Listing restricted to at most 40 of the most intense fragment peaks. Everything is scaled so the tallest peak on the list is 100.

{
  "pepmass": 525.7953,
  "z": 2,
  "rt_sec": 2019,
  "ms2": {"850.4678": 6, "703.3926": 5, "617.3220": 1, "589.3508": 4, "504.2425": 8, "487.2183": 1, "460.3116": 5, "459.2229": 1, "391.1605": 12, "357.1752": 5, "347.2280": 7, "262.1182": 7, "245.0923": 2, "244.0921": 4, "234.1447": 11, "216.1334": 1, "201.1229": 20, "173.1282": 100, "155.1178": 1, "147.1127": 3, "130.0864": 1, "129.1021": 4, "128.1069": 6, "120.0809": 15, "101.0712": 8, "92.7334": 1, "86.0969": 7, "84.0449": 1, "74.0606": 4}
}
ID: TVFNELISK 99%
Modifications: none
Chemical formula: C48H79N11O15
Calculated mass: 1049.5757 Da
Precursor mass error: +0.3 ppm
Matched intensity: 91%
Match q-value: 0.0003
Measured neutral mass: 1049.576 Da
Assignments: [(74.0606, "a1"), (84.0449, "immonium E-H2O"), (86.0969, "immonium L/I"), (120.0809, "immonium F"), (129.1021, "y1-H2O"), (130.0864, "y1-NH3"), (147.1127, "y1"), (173.1282, "a2"), (201.1229, "b2"), (216.1334, "y2-H2O"), (234.1447, "y2"), (244.0921, "int(NE)"), (262.1182, "int(FN)"), (347.2280, "y3"), (357.1752, "int(NEL)"), (391.1605, "int(FNE)"), (460.3116, "y4"), (504.2425, "int(FNEL)"), (589.3508, "y5"), (703.3926, "y6"), (850.4678, "y7")]

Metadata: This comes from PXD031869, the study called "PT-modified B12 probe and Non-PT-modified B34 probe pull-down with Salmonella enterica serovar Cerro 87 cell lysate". Sample species: Salmonella enterica subsp. enterica serovar Cerro. Experimental condition: strain: Cerro 87; material: cell lysate pull-down; medium: LB; treatment: PT-modified DNA probe B12 pull-down. Enzymatic digestion was performed using trypsin. The spectra were recorded on Q Exactive.